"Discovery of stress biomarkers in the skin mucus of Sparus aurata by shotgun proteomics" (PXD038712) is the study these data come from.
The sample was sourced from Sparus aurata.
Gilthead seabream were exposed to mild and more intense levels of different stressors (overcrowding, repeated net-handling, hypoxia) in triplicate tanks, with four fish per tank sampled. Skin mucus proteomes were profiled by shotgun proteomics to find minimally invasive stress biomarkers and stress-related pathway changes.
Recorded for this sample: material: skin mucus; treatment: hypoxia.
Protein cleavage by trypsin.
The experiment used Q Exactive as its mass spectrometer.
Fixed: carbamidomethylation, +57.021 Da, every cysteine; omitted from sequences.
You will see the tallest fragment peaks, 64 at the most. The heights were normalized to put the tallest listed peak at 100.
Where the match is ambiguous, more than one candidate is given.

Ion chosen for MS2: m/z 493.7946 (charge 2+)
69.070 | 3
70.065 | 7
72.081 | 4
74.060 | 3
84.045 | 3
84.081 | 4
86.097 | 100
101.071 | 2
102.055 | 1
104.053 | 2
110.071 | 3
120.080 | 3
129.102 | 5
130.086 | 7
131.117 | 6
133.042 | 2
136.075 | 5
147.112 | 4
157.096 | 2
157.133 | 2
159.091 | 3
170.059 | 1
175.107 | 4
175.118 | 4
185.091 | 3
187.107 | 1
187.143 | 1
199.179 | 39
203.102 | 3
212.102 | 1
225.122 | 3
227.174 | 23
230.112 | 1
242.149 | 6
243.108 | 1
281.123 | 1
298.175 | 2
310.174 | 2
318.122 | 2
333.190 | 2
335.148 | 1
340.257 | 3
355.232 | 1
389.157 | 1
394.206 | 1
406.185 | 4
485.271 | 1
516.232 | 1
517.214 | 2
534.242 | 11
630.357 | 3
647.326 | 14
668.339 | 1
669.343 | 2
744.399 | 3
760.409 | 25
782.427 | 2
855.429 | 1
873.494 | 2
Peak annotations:
ion	m/z
y1 +R	175.118
y2 +C	335.148
y3 +A	406.185
y4 +Q	534.242
y5 +I	647.326
y6 +I	760.409
y7 +I	873.494
b2 +II	227.174
b3 +I	340.257
y2-NH3	318.122
y3-NH3	389.157
y4-H2O	516.232
y4-NH3	517.214
a2	199.179
internal IQ	242.149
internal IIQ	355.232
imm Q-NH3	84.045
imm L/I	86.097
imm Q	101.071
imm C(cam)	133.042
Putative peptide: IIIIQACR
How sure: 99%
Also possible: none found
Formula: C43H79N13O11S; Mass error: +0.4 ppm; Matched intensity: 70%; Backbone bonds with an ion: 7 of 7; Order not shown by the fragments: none